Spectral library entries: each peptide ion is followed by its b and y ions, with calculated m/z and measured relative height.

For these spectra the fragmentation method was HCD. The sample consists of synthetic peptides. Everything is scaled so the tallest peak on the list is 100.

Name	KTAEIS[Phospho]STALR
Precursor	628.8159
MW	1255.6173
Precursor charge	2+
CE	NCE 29
        peak      Ion m/z    Abund [%]   assignment
           1     1128.530         65.9          y10
           2     1027.482         83.0           y9
           3      956.445         19.5           y8
           4      827.402         31.7           y7
           5      714.318         51.2           y6
           6      564.768          9.8        y10²⁺
           7      547.320         65.9           y5
           8      543.314         22.0           b5
           9      460.288         22.0           y4
          10      430.230         43.9           b4
          11      359.240         17.1           y3
          12      301.187         14.6           b3
          13      288.203         17.1           y2
          14      230.150         43.9           b2
          15      175.119        100.0           y1
END

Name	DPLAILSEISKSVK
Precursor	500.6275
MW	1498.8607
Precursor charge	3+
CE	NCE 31
        peak      Ion m/z    Abund [%]   assignment
           1     1103.667          3.0          y10
           2      990.583         54.0           y9
           3      877.499        100.0           y8
           4      839.451          2.0           b8
           5      790.467         26.0           y7
           6      692.924          5.0        y13²⁺
           7      661.424         37.0           y6
           8      644.398         33.0        y12²⁺
           9      623.376          8.0           b6
          10      587.856         65.0        y11²⁺
          11      552.337         36.0        y10²⁺
          12      548.340         47.0           y5
          13      510.292         12.0           b5
          14      495.795         64.0         y9²⁺
          15      461.308          8.0           y4
          16      439.253         28.0         y8²⁺
          17      397.208         34.0           b4
          18      395.737          5.0         y7²⁺
          19      333.213         12.0           y3
          20      331.216          7.0         y6²⁺
          21      326.171         38.0           b3
          22      246.181          1.0           y2
          23      213.087         39.0           b2
          24      147.113         15.0           y1
END

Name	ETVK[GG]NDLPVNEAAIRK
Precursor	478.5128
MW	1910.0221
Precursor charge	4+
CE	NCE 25
        peak      Ion m/z    Abund [%]   assignment
           1      900.526          1.0           y8
           2      801.458          7.0           y7
           3      687.415          2.0           y6
           4      670.370          2.0        y12²⁺
           5      613.349          2.0        y11²⁺
           6      560.985          2.0        y14³⁺
           7      558.372          3.0           y5
           8      555.835          5.0        y10²⁺
           9      527.962          2.0        y13³⁺
          10      499.293        100.0         y9²⁺
          11      487.335          3.0           y4
          12      450.767          5.0         y8²⁺
          13      416.298          1.0           y3
          14      401.233          3.0         y7²⁺
          15      333.198         14.0         y9³⁺
          16      231.098          1.0           b2
END

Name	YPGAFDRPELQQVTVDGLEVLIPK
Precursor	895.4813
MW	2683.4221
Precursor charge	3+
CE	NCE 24
        peak      Ion m/z    Abund [%]   assignment
           1     1501.743          3.7          b13
           2     1410.820          7.4          y13
           3     1402.675          3.7          b12
           4     1282.762         11.1          y12
           5     1274.616         11.1          b11
           6     1221.139         18.5        b22²⁺
           7     1212.660         25.9        y22²⁺
           8     1183.693         51.9          y11
           9     1164.597         22.2        b21²⁺
          10     1148.631         14.8        y20²⁺
          11     1146.558          7.4          b10
          12     1108.055         18.5        b20²⁺
          13     1082.646         22.2          y10
          14     1075.097          7.4        y19²⁺
          15     1058.521         18.5        b19²⁺
          16     1017.583          7.4        y18²⁺
          17      994.000          7.4        b18²⁺
          18      983.577         40.7           y9
          19      937.458          7.4        b17²⁺
          20      908.947         25.9        b16²⁺
          21      868.550         22.2           y8
          22      851.433         11.1        b15²⁺
          23      811.529          3.7           y7
          24      807.378          3.7           b7
          25      801.899         29.6        b14²⁺
          26      751.375         66.7        b13²⁺
          27      701.841         59.3        b12²⁺
          28      698.445          7.4           y6
          29      637.812         18.5        b11²⁺
          30      569.402          7.4           y5
          31      470.334          3.7           y4
          32      389.182         11.1           b4
          33      357.250         22.2           y3
          34      261.123         11.1           b2
          35      244.166        100.0           y2
END

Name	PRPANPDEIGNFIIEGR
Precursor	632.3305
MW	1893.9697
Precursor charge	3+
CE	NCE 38
        peak      Ion m/z    Abund [%]   assignment
           1     1308.633          2.0          b12
           2     1262.638          3.0          y11
           3     1161.565         13.0          b11
           4     1147.611          7.0          y10
           5     1047.522          9.0          b10
           6     1018.568         17.0           y9
           7      990.500          4.0           b9
           8      905.484         80.0           y8
           9      877.416         85.0           b8
          10      848.462         22.0           y7
          11      832.426          4.0        b15²⁺
          12      748.374         62.0           b7
          13      734.420         28.0           y6
          14      654.820          5.0        b12²⁺
          15      587.351         54.0           y5
          16      581.286          6.0        b11²⁺
          17      536.294        100.0           b5
          18      524.265          4.0        b10²⁺
          19      495.754          1.0         b9²⁺
          20      474.267         64.0           y4
          21      439.212         18.0         b8²⁺
          22      422.251         11.0           b4
          23      374.690         26.0         b7²⁺
          24      361.183         23.0           y3
          25      317.177          7.0         b6²⁺
          26      268.651          7.0         b5²⁺
          27      254.161         33.0           b2
          28      232.140         47.0           y2
          29      175.119         13.0           y1
END

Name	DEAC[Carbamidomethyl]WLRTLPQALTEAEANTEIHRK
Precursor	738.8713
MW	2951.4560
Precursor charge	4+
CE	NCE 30
        peak      Ion m/z    Abund [%]   assignment
           1     1398.697          2.0          y12
           2     1297.650          3.0          y11
           3     1168.607          5.0          y10
           4     1145.541         19.0           b9
           5     1097.570          4.0           y9
           6     1032.457         16.0           b8
           7      968.527          7.0           y8
           8      931.409          4.0           b7
           9      904.469        100.0        y16²⁺
          10      903.469         33.0        y23³⁺
          11      897.490          9.0           y7
          12      879.790         22.0        y22³⁺
          13      855.942         11.0        y15²⁺
          14      826.447         21.0        y21³⁺
          15      791.913         28.0        y14²⁺
          16      764.420         15.0        y20³⁺
          17      756.394         18.0        y13²⁺
          18      726.726         10.0        y19³⁺
          19      721.348          7.0        b12²⁺
          20      699.852         28.0        y12²⁺
          21      682.399          3.0           y5
          22      649.328          8.0        y11²⁺
          23      621.800          2.0        b10²⁺
          24      603.315         48.0        y16³⁺
          25      584.807          8.0        y10²⁺
          26      573.274          3.0         b9²⁺
          27      553.357          4.0           y4
          28      549.289          2.0         y9²⁺
          29      528.278          1.0        y14³⁺
          30      516.732         10.0         b8²⁺
          31      484.767          4.0         y8²⁺
          32      476.145          4.0           b4
          33      466.208          8.0         b7²⁺
          34      440.273          6.0           y3
          35      316.114         13.0           b3
          36      303.214          4.0           y2
          37      245.077         37.0           b2
          38      147.113          5.0           y1
END

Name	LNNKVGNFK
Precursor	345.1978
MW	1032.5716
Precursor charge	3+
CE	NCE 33
        peak      Ion m/z    Abund [%]   assignment
           1      806.452          5.0           y7
           2      692.409         23.0           y6
           3      564.314         90.0           y5
           4      465.246        100.0           y4
           5      408.224         16.0           y3
           6      403.730          7.0         y7²⁺
           7      346.708          6.0         y6²⁺
           8      294.181         44.0           y2
           9      228.134          5.0           b2
          10      147.113         67.0           y1
END

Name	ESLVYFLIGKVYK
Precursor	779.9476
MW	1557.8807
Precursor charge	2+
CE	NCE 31
        peak      Ion m/z    Abund [%]   assignment
           1     1229.729         23.0          y10
           2     1130.661        100.0           y9
           3      967.598         67.0           y8
           4      820.529         43.0           y7
           5      715.426         15.0        y12²⁺
           6      707.445         26.0           y6
           7      671.910         10.0        y11²⁺
           8      615.368         14.0        y10²⁺
           9      594.361         27.0           y5
          10      592.298         10.0           b5
          11      565.834         10.0         y9²⁺
          12      429.234         21.0           b4
          13      409.245         10.0           y3
          14      330.166         50.0           b3
          15      310.176         22.0           y2
          16      217.082         13.0           b2
          17      147.113         11.0           y1
END

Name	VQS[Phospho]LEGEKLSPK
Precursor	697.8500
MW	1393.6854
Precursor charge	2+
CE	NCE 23
        peak      Ion m/z    Abund [%]   assignment
           1     1167.566         56.0          y10
           2     1151.534         43.0          b10
           3     1064.502         30.0           b9
           4     1000.567         35.0           y9
           5      951.418         11.0           b8
           6      887.483         52.0           y8
           7      823.323         11.0           b7
           8      758.441         71.0           y7
           9      701.419         11.0           y6
          10      648.316         31.0        y11²⁺
          11      637.259         29.0           b5
          12      624.797          4.0        b11²⁺
          13      584.286         84.0        y10²⁺
          14      572.377         34.0           y5
          15      444.282         18.0           y4
          16      395.133         21.0           b3
          17      331.198         74.0           y3
          18      244.166        100.0           y2
          19      228.134         60.0           b2
          20      147.113          4.0           y1
END